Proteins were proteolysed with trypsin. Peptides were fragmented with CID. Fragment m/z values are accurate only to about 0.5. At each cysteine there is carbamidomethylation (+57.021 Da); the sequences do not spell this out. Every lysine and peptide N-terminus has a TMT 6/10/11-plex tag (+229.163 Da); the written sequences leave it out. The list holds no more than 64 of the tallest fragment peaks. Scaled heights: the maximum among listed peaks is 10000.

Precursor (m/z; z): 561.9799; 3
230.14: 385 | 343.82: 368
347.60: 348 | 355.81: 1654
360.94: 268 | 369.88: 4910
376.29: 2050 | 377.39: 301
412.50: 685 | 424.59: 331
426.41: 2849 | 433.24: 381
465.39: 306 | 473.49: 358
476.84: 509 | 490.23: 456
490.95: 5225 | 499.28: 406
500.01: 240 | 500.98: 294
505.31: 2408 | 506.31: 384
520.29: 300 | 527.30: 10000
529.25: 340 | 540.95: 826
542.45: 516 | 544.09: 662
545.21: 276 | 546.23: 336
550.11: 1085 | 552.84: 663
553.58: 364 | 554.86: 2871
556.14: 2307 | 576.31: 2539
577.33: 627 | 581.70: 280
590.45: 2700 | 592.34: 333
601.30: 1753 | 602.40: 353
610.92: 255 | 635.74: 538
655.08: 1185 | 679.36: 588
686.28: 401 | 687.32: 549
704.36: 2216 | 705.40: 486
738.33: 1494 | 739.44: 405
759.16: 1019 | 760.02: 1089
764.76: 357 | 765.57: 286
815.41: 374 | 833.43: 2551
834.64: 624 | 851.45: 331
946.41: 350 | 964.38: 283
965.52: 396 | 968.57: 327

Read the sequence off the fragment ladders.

The precursor ion (m/z 561.9799, charge 3+) has a neutral mass of 1682.918 Da.

From the C-terminus, the y series, with water plus one proton (19.018) as its origin:
y1 376.29: +357.27 = K(+229.16)
y2 505.31: +129.02 = E
y3 576.31: +71.00 = A
y4 704.36: +128.05 = Q
y5 833.43: +129.07 = E
Gap between the last y ion and the whole peptide (MH+): 850.50 = an unresolved gap

b ladder (N-terminus first), start = proton (1.007):
b? 601.30: +600.29 = an unresolved gap
b? 738.33: +137.03 = H
b? 851.45: +113.12 = L/I

That gives [gap 600.29]HLEQAEK; these steps do not settle the rest. Any L could be I.

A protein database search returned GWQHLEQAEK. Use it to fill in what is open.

(+229.16)-GWQ accounts for the 600.29 gap (calc. 600.322).
The peptide's calculated mass is 1682.915 Da.

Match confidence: confident
Annotated peaks:
ion	m/z
b4++	369.88
y1+	376.29
y1+ 13C	377.39
b5++	426.41
b6++	490.95
y2+	505.31
y2+ 13C	506.31
y7++	542.45
b7++	554.86
p-H2O+++	556.14
y3+	576.31
y3+ 13C	577.33
b8++	590.45
b3+	601.30
b3+ 13C	602.40
b9++	655.08
y4-NH3+	687.32
y4+	704.36
y4+ 13C	705.40
b4+	738.33
b4+ 13C	739.44
y5+	833.43
b5+	851.45